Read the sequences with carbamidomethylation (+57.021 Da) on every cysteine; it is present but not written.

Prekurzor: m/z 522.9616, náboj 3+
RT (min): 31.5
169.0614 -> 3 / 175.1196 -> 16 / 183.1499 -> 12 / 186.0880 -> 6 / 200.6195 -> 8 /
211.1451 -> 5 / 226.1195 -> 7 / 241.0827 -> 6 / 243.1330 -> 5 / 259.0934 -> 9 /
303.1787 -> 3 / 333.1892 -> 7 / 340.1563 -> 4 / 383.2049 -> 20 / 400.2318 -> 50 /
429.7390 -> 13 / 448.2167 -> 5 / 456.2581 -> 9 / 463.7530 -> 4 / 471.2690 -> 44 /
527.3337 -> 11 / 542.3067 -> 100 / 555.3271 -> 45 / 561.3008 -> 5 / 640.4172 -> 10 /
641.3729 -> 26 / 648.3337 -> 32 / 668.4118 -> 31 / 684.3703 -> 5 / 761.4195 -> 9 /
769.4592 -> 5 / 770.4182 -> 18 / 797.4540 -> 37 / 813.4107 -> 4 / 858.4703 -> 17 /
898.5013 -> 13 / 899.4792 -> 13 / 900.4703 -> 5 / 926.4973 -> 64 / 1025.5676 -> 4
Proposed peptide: AREVVIEEVAAPQR
Est. probability: 99%
Molecular formula: C67H115N21O22
Share of listed intensity explained: 79%
Source protein: Kelch-like protein 34 (KLHL34, Q8N239)
Taxon: Homo sapiens
Neutral mass: 1565.863 Da
Order not shown by the fragments: A1-V4
Ions assigned: y1 = 175.1196 | y2 = 303.1787 | y3 = 400.2318 | y3 2+ = 200.6195 | y4 = 471.2690 | y5 = 542.3067 | y6 = 641.3729 | y7 = 770.4182 | b4 = 456.2581 | b5 = 555.3271 | b6 = 668.4118 | b7 = 797.4540 | b8 = 926.4973 | b8 2+ = 463.7530 | b9 = 1025.5676 | y3-NH3 = 383.2049 | a5 = 527.3337 | a6 = 640.4172 | a7 = 769.4592 | a8 = 898.5013 | internal-PQ = 226.1195 | internal-EE-H2O = 241.0827 | internal-IE = 243.1330 | internal-EE = 259.0934
Likely interfering peptide: ANPLSLDSAR/2 at m/z 522.28, with b2 = 186.0880 | y3 = 333.1892 | y4 = 448.2167 | y5 = 561.3008 | y6 = 648.3337 | y7 = 761.4195 | y8 = 858.4703

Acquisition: In terms of species, the sample is from Homo sapiens. Digestion enzyme: trypsin. Fragmentation used: HCD.